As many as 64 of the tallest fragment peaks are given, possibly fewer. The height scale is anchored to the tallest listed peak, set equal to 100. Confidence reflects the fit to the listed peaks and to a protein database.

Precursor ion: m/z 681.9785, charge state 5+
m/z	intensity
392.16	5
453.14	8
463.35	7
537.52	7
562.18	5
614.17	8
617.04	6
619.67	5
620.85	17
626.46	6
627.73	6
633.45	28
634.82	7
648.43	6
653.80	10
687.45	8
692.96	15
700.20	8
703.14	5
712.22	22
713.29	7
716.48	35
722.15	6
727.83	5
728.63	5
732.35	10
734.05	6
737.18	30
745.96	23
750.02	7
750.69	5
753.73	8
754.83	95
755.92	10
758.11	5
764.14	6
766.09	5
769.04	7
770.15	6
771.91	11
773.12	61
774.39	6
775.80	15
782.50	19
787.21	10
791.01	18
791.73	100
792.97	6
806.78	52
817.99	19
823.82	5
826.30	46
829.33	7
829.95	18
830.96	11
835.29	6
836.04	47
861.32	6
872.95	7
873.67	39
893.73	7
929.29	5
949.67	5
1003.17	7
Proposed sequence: DEM[Oxidation]AVVKLSTGIAAFAKDADTLRTILKAKLEA
ID confidence: strong, 90%
Modified residues: oxidation on M3
Molecular formula: C150H257N39O48S
Precursor error: -0.8 ppm
Backbone bonds with an ion: 8 of 31
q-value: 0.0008
Source protein: Transaldolase (tal1, O42700)
Protein positions: 291-322
Precursor neutral mass: 3404.856 Da
Order not shown by the fragments: D1-M3, A4-V5, V6-S9, G11-I12, A13-F15, K17-D18, A19-A32
Assigned peaks: b3+ 392.16; b5+ 562.18; y20+++ 716.48; y14++ 771.91; y22+++ 773.12; b15++ 775.80; y23+++ 806.78; y16++ 893.73; y17++ 929.29

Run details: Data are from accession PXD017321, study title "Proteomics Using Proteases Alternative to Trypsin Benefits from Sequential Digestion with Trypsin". The sample analysed here came from Schizosaccharomyces pombe OY26. Sample details: strain: oy26; material: whole cell lysate; extract: in-gel digest with AspN. Cleaved with Asp-N. Instrument: LTQ Orbitrap Elite (fragmentation by CID). Fragment tolerance: 0.5 m/z.